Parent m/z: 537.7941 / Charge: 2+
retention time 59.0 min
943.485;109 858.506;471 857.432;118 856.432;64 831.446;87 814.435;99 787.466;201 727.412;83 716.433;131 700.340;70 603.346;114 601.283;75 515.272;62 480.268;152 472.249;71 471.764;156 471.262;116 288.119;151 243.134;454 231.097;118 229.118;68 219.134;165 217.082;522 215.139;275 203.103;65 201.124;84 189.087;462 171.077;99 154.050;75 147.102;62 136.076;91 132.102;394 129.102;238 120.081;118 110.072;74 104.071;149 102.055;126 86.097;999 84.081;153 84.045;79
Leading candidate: SEAAIRSVEL, 99%
Mods: none
Calculated monoisotopic mass: 1073.5717 Da
Mass error: +1.8 ppm
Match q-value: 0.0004
Protein: Vacuolar protein sorting-associated protein 26C (VPS26C, O14972)
Observed mass: 1073.574 Da
Annotated peaks:
m/z 84.045: immonium E-H2O
m/z 86.097: immonium L/I
m/z 102.055: immonium E
m/z 132.102: y(1)
m/z 189.087: a(2)
m/z 201.124: int VE-CO
m/z 217.082: b(2)
m/z 229.118: int VE
m/z 243.134: y(2)-H2O
m/z 288.119: b(3)
m/z 472.249: int RSVE
m/z 603.346: y(5)
m/z 716.433: y(6)
m/z 787.466: y(7)
m/z 814.435: b(8)
m/z 858.506: y(8)
m/z 943.485: b(9)

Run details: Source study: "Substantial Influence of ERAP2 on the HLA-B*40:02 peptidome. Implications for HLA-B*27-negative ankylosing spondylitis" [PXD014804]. organism=Homo sapiens. Conditions of this sample: strain: HMy2.C1R transfected with HLA-B*40:02; material: B lymphoblastoid cells; extract: HLA class I-bound peptides (W6/32 immunoaffinity, acid elution). The peptides went into the measurement without being digested by a protease. Acquisition details: instrument Q Exactive, fragmentation HCD.